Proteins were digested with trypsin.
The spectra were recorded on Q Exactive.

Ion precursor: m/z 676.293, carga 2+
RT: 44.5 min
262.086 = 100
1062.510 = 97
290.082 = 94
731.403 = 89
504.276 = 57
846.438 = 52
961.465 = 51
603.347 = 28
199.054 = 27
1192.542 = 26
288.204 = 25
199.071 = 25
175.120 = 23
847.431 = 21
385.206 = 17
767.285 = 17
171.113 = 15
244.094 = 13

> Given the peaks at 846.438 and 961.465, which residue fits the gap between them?
The two peaks differ by 115.027; this matches aspartate (D), residue mass 115.027.

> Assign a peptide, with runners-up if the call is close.
C[+57.0215]ETDDGAVSELR (prob. 99%)

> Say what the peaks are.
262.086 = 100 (a2)
1062.510 = 97 (y10)
290.082 = 94 (b2)
731.403 = 89 (y7)
504.276 = 57 (y4)
846.438 = 52 (y8)
961.465 = 51 (y9)
603.347 = 28 (y5)
199.054 = 27 (?)
1192.542 = 26 (?)
288.204 = 25 (y2)
199.071 = 25 (?)
175.120 = 23 (y1)
847.431 = 21 (?)
385.206 = 17 (?)
767.285 = 17 (?)
171.113 = 15 (AV internal)
244.094 = 13 (DGA internal)

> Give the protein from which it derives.
Uncharacterized protein (THAPSDRAFT_24862, B8CCH2, Thalassiosira pseudonana), residues 2301 to 2312.

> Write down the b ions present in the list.
b2.